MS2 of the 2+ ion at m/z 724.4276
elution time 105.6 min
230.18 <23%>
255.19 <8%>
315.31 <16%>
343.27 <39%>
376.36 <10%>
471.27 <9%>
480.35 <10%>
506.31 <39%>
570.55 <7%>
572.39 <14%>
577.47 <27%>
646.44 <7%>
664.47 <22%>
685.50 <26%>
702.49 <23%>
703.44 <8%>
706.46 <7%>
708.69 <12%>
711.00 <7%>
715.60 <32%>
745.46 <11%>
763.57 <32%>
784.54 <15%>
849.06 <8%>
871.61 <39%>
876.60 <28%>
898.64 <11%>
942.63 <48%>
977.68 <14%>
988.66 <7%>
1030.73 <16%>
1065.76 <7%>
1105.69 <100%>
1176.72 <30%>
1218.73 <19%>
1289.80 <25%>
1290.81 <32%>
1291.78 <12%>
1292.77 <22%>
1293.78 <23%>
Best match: [TMT6plex]-LYASVLTAQPR (99%)
Modifications: a TMT 6/10/11-plex tag on the N-terminus
Calculated mass: 1446.8398 Da
Precursor error: +0.6 ppm
Cleavages seen: 8 of 10
Source protein: Elongation factor 2 (EEF2, P13639)
Protein positions: 729-739
Organism: Homo sapiens
Neutral mass: 1446.841 Da
Termini: one end was not made by the enzyme
Order taken from the database: A8-Q9, P10-R11
Annotated peaks: y2-NH3 (255.19); a1 (315.31); b1 or y6^2 (343.27); y4 (471.27); b2 (506.31); y5 (572.39); b3 (577.47); b4-H2O (646.44); b4 (664.47); y6 (685.50); p-H2O^2 (715.60); b5-H2O (745.46); b5 (763.57); y7 (784.54); y8 (871.61); b6 (876.60); y9 (942.63); b7 (977.68); b8-H2O (1030.73); y10 (1105.69); b9 (1176.72)

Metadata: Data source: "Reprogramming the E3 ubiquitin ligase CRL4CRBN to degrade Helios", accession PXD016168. This one is from Homo sapiens. Conditions of this sample: run type: fraction series; strain: Jurkat; material: cells; health: T-cell acute lymphoblastic leukemia cell line; time: 4 hours; tmt channels: vehicle (DMSO) x3, ALV1 1 µM, ALV2 1 µM; fraction: 14. Proteolytic enzyme: trypsin. The instrument in this experiment was Orbitrap Fusion Lumos; ions were fragmented by CID. The fragment scans are low resolution (about ±0.5 m/z).